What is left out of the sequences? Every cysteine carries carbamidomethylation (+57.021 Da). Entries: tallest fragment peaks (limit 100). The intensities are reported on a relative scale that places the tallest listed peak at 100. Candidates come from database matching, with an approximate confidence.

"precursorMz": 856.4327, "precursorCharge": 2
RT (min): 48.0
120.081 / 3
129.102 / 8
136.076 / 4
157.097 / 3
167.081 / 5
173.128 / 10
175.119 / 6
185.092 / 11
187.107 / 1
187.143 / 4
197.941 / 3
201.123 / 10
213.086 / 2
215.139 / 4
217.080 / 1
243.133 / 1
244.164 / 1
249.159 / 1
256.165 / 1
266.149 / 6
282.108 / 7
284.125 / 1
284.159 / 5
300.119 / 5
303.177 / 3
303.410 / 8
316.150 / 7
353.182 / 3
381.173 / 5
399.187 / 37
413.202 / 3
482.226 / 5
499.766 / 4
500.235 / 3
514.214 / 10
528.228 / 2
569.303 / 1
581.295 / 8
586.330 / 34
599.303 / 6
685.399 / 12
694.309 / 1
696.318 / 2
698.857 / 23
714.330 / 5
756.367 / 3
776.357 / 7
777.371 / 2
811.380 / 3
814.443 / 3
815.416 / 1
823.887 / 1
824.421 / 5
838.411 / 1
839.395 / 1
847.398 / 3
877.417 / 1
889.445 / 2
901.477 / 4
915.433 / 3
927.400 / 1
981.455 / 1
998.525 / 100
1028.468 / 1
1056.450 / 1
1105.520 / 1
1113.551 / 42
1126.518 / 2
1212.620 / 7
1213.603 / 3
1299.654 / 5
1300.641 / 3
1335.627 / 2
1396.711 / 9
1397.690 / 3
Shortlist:
1. SLDPSVDPSEVPSVQR	very strong
Formula: C72H118N20O28; Calculated mass: 1710.8424 Da; Share of listed intensity explained: 80%; Backbone bonds with an ion: 12 of 15; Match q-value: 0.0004; Protein's organism: Stylophora pistillata; Measured neutral mass: 1710.851 Da; Peptide ends: one end was not made by the enzyme
Matched peaks:
y1 175.119
y2 303.177
y5 586.330
y6 685.399
y7 814.443
y8 901.477
y9 998.525
y9²⁺ 499.766
y10 1113.551
y11 1212.620
y12 1299.654
y13 1396.711
y13²⁺ 698.857
y14²⁺ 756.367
b2 201.123
b3 316.150
b4 413.202
b5 500.235
b6 599.303
b7 714.330
b8 811.380
b11 1126.518
y5-NH3 569.303
b5-H2O 482.226
b6-H2O 581.295
b7-H2O 696.318
a2 173.128
int(PS-CO) 157.097
int(PS-H2O) 167.081
int(PS) 185.092
int(SV) 187.107
int(DP) 213.086
int(SE) 217.080
int(PSV-H2O) 266.149
int(DPS-H2O) 282.108
int(PSV) 284.159
int(DPS) 300.119
int(DPSV) 399.187

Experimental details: Digestion protease: trypsin. The peptide ions were fragmented by HCD.